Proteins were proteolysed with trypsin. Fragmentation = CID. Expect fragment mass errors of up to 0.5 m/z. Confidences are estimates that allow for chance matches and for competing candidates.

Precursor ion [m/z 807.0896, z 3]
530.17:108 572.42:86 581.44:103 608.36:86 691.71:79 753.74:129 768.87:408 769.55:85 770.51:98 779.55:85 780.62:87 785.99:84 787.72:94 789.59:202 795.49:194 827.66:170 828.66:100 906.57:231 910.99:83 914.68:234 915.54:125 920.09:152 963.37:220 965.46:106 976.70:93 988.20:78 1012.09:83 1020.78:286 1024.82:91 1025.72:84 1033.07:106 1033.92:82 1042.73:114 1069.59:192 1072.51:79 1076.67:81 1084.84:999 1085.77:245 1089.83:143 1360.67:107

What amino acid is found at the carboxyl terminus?
Lysine (K)

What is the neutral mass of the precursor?
From (m/z − 1.00728) × 3 we get 2418.247 Da.

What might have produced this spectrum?
DK(+8.01)GADITK(+8.01)VDGFNQSMDLLLSK(+8.01)
How sure: 99%
Other possibilities: -

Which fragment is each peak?
y(5)	581.44
y(7)	827.66
y(8)	914.68
y(9)	1042.73
y(16)(2+)	906.57
y(17)(2+)	963.37
y(18)(2+)	1020.78
y(20)(2+)	1084.84
y(21)(3+)	768.87
b(6)	608.36
b(14)(2+)	753.74
b(17)(2+)	920.09
b(18)(2+)	976.70
b(19)(2+)	1033.07
b(20)(2+)	1089.83
y(7) M+1	828.66
y(8) M+1	915.54

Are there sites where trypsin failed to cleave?
There are none.

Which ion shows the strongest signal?
The peak at m/z 1084.84 is y(20)(2+): the last 20 residues (GADITKVDGFNQSMDLLLSK), charge 2+.